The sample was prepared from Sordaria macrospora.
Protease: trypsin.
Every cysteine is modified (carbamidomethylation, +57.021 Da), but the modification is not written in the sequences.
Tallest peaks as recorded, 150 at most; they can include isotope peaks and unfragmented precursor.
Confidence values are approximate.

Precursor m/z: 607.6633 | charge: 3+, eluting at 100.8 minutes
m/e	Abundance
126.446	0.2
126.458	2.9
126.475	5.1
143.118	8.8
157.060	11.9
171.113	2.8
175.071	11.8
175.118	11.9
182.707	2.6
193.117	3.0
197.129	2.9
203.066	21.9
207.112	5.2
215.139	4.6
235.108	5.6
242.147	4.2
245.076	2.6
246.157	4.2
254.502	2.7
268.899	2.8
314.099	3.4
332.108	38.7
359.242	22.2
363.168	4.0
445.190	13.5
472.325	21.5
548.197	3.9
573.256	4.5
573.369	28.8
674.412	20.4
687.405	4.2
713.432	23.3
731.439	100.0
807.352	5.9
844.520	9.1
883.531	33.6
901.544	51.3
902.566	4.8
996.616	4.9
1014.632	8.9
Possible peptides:
1. SDEIQSFLGLGTTLLAR: firm, 99%
Mods: none
Theoretical neutral mass: 1819.9680 Da
Matched intensity: 92%
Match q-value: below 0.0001
Protein: E3 ubiquitin-protein ligase listerin (SMACR_04659, A0A8S8ZRZ2)
Position in protein: 907-923
Species: Sordaria macrospora
Order taken from the database: S1-D2, S6-F7
Annotated peaks: int. LG-CO (143.118); int. LG (171.113); a2 (175.071); y1 (175.118); int. TL-H2O (197.129); b2 (203.066); int. SF-CO (207.112); int. TL (215.139); int. SF (235.108); int. IQ (242.147); int. DE (245.076); y2 (246.157); b3-H2O (314.099); b3 (332.108); y3 (359.242); int. QSF (363.168); b4 (445.190); y4 (472.325); b5 (573.256); y5 (573.369); y6 (674.412); y7-H2O (713.432); y7 (731.439); b7 (807.352); y8 (844.520); y9-H2O (883.531); y9 (901.544); y10-H2O (996.616); y10 (1014.632)